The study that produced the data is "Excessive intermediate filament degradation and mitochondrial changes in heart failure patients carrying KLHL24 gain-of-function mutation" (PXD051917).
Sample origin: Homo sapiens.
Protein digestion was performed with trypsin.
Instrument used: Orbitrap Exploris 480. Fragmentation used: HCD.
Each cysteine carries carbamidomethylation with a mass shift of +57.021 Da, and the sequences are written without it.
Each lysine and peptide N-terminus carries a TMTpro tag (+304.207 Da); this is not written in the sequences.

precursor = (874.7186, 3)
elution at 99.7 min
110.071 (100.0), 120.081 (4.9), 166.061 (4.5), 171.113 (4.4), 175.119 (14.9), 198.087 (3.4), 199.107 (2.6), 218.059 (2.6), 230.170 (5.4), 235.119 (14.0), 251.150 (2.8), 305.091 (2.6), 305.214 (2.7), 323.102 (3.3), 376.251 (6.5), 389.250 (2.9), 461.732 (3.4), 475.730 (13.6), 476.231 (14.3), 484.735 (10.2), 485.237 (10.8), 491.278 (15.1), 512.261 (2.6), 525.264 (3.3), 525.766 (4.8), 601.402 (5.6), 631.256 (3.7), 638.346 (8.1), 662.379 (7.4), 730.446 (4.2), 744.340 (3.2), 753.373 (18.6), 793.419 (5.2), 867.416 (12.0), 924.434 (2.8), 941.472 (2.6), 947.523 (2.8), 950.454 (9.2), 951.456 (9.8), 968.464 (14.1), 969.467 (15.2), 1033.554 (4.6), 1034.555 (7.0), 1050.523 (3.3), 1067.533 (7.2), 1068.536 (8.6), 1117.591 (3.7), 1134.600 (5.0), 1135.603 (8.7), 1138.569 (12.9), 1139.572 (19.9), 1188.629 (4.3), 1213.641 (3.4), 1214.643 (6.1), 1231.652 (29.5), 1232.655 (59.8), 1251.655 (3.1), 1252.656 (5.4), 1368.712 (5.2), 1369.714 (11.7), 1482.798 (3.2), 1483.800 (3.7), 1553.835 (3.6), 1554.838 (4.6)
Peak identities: 323.102 = y3, 662.379 = b4, 793.419 = b5, 305.091 = y3-H2O, 305.214 = cleaved tag
Interpretation: NTAAMVCSLENRDECLMCGS - 0.90
PTMs: only the fixed ones
Precursor mass error: +0.1 ppm
Share of listed intensity explained: 3%
Backbone bonds with an ion: 3 of 19
Protein's organism: Homo sapiens